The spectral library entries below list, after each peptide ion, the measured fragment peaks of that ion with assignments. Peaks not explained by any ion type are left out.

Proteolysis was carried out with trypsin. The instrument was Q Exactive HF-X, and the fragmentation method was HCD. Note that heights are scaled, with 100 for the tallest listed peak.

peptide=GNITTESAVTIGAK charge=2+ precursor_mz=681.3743
129.104 12 y1-18
130.088 7 y1-17
147.115 14 y1
155.047 13 b2-17
172.074 100 b2
187.146 6 internal IT-28
201.126 22 y2-17
215.142 16 internal IT
257.164 24 a3
267.150 8 b3-18
275.175 28 y3
285.159 30 b3
329.185 6 internal NIT
368.197 9 b4-18
369.181 18 b4-17
386.208 24 b4
388.260 17 y4
469.246 8 b5-18
479.770 5 y10-18^2
489.310 28 y5
587.332 5 y12-17^2
659.416 14 y7
746.449 42 y8
875.493 38 y9
958.537 5 y10-18
976.543 67 y10
1077.591 76 y11
Confidence in the match: confident, 99%

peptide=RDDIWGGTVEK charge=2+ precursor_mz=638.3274
102.057 19 imm. E
129.104 100 y1-18
130.088 45 y1-17
147.115 100 y1
258.148 56 y2-18
276.160 44 y2
375.228 18 y3
387.166 39 b3
442.212 17 b8-18^2
500.251 15 b4
590.325 15 y6
629.324 55 precursor-18^2
686.340 19 b5
800.381 23 b7
883.421 28 b8-18
889.486 13 y8
901.426 48 b8
972.501 40 a9
1000.499 54 b9
1101.537 15 y10-18
1129.538 54 b10
Confidence in the match: confident, 99%

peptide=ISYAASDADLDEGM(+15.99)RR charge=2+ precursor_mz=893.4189
136.077 3 imm. Y
175.121 4 y1
201.126 1 b2
304.132 1 internal SYA-18
322.142 2 internal SYA
346.179 2 b3-18
393.181 2 internal SYAA
435.227 1 b4
506.269 1 b5
507.760 3 y9-64^2
535.282 2 y4
539.756 12 y9^2
600.329 3 y5-64
646.319 1 y5-18
664.328 7 y5
708.328 2 b7
711.824 1 y13^2
793.357 1 y14^2
828.444 3 y7-64
861.419 100 precursor-64^2
875.421 2 y7-17
884.413 9 precursor-18^2
1014.513 1 y9-64
1078.502 1 y9
1122.510 3 b11
Confidence in the match: confident, 99%

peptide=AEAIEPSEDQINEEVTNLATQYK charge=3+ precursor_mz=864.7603
102.057 10 imm. E
129.104 13 y1-18
130.088 11 y1-17
147.115 28 y1
157.136 16 internal AI-28
173.094 14 a2
185.131 16 internal AI
201.090 64 b2
201.124 15 internal VT
216.100 12 internal TN
228.137 10 internal IN
229.121 10 internal EV
244.096 17 internal DQ
272.127 100 b3
310.180 34 y2
314.175 18 internal EAI
357.220 29 a4
373.139 13 internal EDQ
385.214 38 b4
438.240 13 y3
486.266 14 a5
514.258 45 b5
539.290 47 y4
557.225 22 internal PSEDQ
610.327 50 y5
670.313 18 internal PSEDQI
723.412 20 y6
837.457 30 y7
938.506 77 y8
1031.500 13 y18-17^2
1037.575 33 y9
1040.010 26 y18^2
1070.476 16 b10
1166.616 21 y10
1183.557 9 b11
1295.667 12 y11
1409.705 23 y12
Confidence in the match: confident, 99%